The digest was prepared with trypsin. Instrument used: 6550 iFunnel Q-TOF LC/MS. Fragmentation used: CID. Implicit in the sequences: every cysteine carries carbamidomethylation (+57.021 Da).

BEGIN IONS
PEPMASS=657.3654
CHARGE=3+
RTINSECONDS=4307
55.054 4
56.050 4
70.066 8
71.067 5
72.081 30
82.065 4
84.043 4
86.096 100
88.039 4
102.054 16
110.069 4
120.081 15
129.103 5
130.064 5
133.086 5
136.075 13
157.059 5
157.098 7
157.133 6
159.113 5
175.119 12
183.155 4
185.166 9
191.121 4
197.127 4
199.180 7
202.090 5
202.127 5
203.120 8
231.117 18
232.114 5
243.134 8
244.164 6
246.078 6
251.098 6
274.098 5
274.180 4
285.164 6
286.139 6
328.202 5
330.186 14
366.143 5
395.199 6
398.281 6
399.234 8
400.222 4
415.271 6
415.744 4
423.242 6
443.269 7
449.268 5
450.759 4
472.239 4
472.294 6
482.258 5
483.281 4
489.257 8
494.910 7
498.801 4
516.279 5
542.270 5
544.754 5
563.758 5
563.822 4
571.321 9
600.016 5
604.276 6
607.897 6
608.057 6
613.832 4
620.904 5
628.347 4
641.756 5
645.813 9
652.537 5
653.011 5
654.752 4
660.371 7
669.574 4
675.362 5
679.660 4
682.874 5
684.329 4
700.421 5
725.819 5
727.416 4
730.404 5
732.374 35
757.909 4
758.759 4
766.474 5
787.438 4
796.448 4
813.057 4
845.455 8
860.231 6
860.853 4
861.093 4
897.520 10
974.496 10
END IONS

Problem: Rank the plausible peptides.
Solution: MVVIGAGVIGVELGSVWQR - 99%

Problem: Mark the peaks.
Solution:
m/z 86.096: imm(L/I)
m/z 732.374: y6
m/z 72.081: imm(V)
m/z 231.117: b2
m/z 102.054: imm(E)
m/z 330.186: b3
m/z 175.119: y1
m/z 897.520: b10
m/z 974.496: y8
m/z 571.321: b6
m/z 845.455: y7
m/z 489.257: y3
m/z 203.120: a2
m/z 443.269: b4
m/z 415.271: a4
m/z 423.242: y7^2
m/z 286.139: int. GVE
m/z 675.362: y5
m/z 628.347: b7
m/z 613.832: y11-17^2
m/z 472.239: y3-17
m/z 727.416: b8
m/z 84.043: imm(E-18)

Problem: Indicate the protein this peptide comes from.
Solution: Dihydrolipoyl dehydrogenase, mitochondrial (DLD, P09622), residues 216 to 234.

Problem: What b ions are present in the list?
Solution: b2, b3, b4, b6, b7, b8 and b10.

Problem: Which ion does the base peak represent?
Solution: It is imm(L/I) at m/z 86.096: the immonium ion of leucine or isoleucine.